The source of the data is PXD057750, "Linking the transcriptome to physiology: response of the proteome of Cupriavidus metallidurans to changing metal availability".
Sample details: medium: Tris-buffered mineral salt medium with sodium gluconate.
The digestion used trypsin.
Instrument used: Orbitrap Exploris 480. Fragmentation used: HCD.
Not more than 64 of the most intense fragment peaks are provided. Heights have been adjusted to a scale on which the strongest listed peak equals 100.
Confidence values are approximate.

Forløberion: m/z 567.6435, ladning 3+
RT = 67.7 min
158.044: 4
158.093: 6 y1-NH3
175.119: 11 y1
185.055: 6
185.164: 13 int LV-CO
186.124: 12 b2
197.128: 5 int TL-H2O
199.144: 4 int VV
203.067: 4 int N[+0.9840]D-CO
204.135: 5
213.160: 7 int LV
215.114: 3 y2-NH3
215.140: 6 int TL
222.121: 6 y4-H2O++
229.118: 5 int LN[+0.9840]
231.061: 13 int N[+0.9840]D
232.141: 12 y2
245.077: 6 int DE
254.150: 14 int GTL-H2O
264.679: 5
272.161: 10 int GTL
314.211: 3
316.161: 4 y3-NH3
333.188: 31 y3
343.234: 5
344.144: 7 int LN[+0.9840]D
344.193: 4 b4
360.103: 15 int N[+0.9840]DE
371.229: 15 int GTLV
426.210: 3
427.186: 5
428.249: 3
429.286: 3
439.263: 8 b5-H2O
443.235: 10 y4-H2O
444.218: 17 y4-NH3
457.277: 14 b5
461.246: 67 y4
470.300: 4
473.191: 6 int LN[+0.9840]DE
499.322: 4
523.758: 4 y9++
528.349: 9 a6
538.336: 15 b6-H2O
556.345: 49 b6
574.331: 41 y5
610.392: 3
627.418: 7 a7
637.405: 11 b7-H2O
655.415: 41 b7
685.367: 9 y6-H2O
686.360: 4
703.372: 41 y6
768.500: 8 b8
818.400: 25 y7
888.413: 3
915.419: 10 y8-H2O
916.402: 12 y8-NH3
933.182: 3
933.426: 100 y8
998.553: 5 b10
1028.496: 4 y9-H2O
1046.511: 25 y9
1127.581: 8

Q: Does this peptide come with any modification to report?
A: Affirmative: deamidation on N9.

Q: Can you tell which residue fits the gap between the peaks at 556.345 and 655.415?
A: The separation is 99.070, consistent with valine (V) at residue mass 99.068.

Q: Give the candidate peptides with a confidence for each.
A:
1. GKGTLVVLN[+0.9840]DEIQTGR (very strong, 99%)

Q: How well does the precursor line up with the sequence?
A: The expected m/z is 567.6441, making the error -1.1 ppm.

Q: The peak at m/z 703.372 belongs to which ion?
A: The ion at m/z 703.372 is y6, corresponding to the last 6 residues (EIQTGR), charge 1+.

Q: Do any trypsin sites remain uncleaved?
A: The chain stayed uncut after K2, which makes 1.